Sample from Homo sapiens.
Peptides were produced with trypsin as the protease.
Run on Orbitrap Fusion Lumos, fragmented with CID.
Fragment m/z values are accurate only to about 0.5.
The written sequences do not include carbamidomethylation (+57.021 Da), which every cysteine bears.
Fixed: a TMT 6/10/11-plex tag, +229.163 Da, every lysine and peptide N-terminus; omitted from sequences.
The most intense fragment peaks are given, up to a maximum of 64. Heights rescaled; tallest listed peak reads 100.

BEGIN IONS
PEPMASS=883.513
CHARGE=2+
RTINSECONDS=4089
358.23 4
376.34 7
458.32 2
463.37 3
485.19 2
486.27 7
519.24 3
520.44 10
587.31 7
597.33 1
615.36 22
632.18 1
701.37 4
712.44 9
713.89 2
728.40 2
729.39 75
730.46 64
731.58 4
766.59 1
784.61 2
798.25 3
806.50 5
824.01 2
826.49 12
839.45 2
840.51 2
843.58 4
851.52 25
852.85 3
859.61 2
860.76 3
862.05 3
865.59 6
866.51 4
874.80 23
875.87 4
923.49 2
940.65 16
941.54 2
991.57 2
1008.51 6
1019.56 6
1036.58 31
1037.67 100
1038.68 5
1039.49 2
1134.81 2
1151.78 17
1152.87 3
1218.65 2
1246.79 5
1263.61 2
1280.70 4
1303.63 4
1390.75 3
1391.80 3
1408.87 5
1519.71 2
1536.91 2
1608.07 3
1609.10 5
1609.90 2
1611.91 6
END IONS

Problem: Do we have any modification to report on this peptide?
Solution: No, there is none to report.

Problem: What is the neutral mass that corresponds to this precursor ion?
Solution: Take the m/z, subtract 1.00728, multiply what remains by 2, and you get 1765.011 Da.

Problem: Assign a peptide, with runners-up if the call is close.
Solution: QQENPPLPLGSK [firm, 99%]

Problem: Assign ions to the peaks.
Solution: y_8 (1037.67) | b_4 (729.39) | b_7 (1036.58) | precursor-H2O²⁺ (874.80) | b_3 (615.36) | y_9 (1151.78) | y_7 (940.65) | b_5 (826.49) | y_3 (520.44) | b_4-NH3 or y_5-H2O (712.44) | b_2 (486.27) | y_1 (376.34) | a_3 (587.31) | b_7-NH3 (1019.56) | y_11 (1408.87) | y_8 M+1 (1038.68) | b_9 (1246.79) | a_4 (701.37) | y_10 (1280.70) | b_10 (1303.63) | y_6 (843.58) | b_1 (358.23) | y_2 (463.37) | y_9 M+1 (1152.87) | y_7 M+1 (941.54) | b_6 (923.49) | a_2 (458.32) | b_3-H2O (597.33)

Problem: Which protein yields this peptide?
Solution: Kunitz-type protease inhibitor 2 (SPINT2, O43291), residues 186 to 197.